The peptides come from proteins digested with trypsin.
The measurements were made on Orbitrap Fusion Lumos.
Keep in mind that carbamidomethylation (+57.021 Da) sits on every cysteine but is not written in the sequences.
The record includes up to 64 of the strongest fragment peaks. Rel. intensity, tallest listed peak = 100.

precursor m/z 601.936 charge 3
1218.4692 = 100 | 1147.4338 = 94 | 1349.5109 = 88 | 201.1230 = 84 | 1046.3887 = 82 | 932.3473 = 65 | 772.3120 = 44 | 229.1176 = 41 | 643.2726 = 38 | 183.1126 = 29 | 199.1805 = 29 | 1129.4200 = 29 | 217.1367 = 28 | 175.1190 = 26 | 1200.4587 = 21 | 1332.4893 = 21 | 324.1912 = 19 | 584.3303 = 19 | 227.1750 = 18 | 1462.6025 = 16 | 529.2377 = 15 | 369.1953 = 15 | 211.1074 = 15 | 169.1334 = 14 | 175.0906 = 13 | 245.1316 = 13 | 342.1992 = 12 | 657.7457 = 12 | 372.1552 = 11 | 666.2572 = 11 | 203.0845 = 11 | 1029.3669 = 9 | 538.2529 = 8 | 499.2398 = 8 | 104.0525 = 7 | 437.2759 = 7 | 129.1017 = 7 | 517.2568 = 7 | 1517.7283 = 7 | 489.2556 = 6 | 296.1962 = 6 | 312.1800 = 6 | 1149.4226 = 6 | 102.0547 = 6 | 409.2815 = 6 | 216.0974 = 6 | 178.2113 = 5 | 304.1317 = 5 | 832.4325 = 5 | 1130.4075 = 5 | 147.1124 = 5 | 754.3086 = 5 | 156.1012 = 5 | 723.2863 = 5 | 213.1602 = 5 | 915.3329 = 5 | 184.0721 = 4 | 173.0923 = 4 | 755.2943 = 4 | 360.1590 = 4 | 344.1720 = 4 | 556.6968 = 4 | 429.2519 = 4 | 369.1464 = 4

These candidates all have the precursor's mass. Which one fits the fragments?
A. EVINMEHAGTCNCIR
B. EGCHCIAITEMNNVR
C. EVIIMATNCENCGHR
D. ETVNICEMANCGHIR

C, that is, EVIIMATNCENCGHR. Matching b and y ions: 4 for A, 1 for B, 14 for C and 1 for D.

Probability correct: 0.99
Interpreted peaks: y10+ (1218.4692); y9+ (1147.4338); y11+ (1349.5109); a2+ (201.1230); y8+ (1046.3887); y7+ (932.3473); y6+ (772.3120); b2+ (229.1176); y5+ (643.2726); II-CO internal (199.1805); y9-H2O+ (1129.4200); IM-CO internal (217.1367); y1+ (175.1190); y10-H2O+ (1200.4587); y11-NH3+ (1332.4893); b3-H2O+ (324.1912); II internal (227.1750); y12+ (1462.6025); y4+ (529.2377); y3+ (369.1953); b2-H2O+ (211.1074); MA-CO internal (175.0906); IM internal (245.1316); b3+ (342.1992); y11-H2O++ (666.2572); MA internal (203.0845); y8-NH3+ (1029.3669); immonium M (104.0525); b4-H2O+ (437.2759); y2+ (312.1800); a1+ (102.0547); TN internal (216.0974); MAT internal (304.1317); y9-NH3+ (1130.4075); y6-H2O+ (754.3086); y12-NH3++ (723.2863); VI internal (213.1602); y7-NH3+ (915.3329); AT internal (173.0923); y6-NH3+ (755.2943); IIMA internal (429.2519)